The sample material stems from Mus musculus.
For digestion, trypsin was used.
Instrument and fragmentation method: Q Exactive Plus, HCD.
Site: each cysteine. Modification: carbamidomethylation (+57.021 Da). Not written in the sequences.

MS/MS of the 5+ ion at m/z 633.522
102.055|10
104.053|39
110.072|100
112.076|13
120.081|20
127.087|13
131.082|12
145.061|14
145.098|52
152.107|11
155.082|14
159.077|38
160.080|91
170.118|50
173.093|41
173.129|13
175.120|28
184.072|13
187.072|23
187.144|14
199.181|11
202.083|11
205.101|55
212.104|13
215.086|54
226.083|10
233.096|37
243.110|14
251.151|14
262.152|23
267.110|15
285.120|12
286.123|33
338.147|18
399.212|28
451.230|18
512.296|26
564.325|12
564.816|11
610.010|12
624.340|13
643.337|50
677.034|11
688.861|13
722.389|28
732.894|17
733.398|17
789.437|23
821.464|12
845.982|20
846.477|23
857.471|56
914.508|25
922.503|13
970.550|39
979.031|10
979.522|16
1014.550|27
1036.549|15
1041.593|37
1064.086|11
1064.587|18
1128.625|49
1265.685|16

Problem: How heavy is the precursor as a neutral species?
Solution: In daltons, 3162.574, from (m/z − 1.00728) × 5.

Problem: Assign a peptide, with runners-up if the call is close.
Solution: MTATGSGENSTVAEHLIAQHSAIK[hydroxyisobutyryl]MLHSR (high, 90%)

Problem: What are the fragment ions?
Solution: 110.07 Imm-H, 857.47 y6+, 205.10 a2+, 215.09 b2-H2O+, 145.10 internal-TA-CO, 643.34 y5+, 1128.63 y9+, 173.09 internal-TA, 104.05 Imm-M, 970.55 y7+, 159.08 internal-TG, 1041.59 y8+, 233.10 b2+, 286.12 b3-H2O+, 399.21 y3+, 175.12 y1+, 1014.55 y17++, 512.30 y4+, 914.51 y15++, 187.07 internal-GE, 846.48 y14++ isotope, 789.44 y13++, 262.15 y2+, 845.98 y14++, 1064.59 y18++ isotope, 338.15 internal-AEH, 451.23 internal-AEHL, 733.40 y12++ isotope, 732.89 y12++, 1265.69 y10+, 267.11 internal-EH, 251.15 internal-HL, 145.06 internal-GS, 155.08 internal-TA-H2O, 688.86 y11-NH3++, 184.07 internal-NS-H2O, 624.34 y10-H2O++, 564.33 y14+++, 610.01 y15+++, 131.08 internal-TG-CO, 202.08 internal-NS, 564.82 y9++, 1064.09 y18++, 102.06 Imm-E, 979.03 y16++